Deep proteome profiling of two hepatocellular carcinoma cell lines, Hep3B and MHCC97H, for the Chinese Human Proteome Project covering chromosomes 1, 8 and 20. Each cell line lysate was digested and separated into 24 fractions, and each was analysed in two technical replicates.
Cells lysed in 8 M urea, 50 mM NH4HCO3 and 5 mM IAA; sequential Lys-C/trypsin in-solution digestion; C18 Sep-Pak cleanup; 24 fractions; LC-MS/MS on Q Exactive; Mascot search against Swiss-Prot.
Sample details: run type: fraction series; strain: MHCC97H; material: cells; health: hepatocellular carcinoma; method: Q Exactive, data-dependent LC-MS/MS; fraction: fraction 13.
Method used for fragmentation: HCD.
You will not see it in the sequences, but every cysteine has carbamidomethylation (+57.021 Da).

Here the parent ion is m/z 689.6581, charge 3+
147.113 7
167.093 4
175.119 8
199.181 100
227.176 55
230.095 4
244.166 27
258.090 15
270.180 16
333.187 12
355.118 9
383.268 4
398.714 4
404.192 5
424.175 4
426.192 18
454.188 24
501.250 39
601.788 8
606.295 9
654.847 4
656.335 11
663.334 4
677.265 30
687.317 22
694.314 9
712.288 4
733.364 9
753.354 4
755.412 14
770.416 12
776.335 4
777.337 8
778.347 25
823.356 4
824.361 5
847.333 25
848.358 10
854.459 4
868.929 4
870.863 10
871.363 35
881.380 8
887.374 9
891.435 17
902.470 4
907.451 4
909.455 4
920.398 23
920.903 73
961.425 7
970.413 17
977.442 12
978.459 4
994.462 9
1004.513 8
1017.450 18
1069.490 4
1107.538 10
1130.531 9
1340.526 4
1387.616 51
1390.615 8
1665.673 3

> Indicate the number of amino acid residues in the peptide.
The peptide has 18 residues.

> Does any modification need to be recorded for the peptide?
None to report.

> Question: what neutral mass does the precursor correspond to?
2065.952 Da, which is the difference m/z − 1.00728 multiplied by 3.

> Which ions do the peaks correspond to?
y1 +K = 147.113, y2 +P = 244.166, y3 +C = 404.192, y4 +P = 501.250, y6 +GE = 687.317, y7 +C = 847.333, y7^2 = 424.175, y9 +GL = 1017.450, y10 +I = 1130.531, y12 +PC = 1387.616, y12^2 = 694.314, y15^2 +CGH = 871.363, y16^2 +V = 920.903, y17^2 +L = 977.442, b2 +LL = 227.176, b10 = 1107.538, a2 = 199.181, PC-CO internal = 230.095, PC internal = 258.090, CGH internal = 355.118, VCGH internal = 454.188

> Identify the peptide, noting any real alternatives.
LLVCGHPCIGLCGEPCPK (0.99)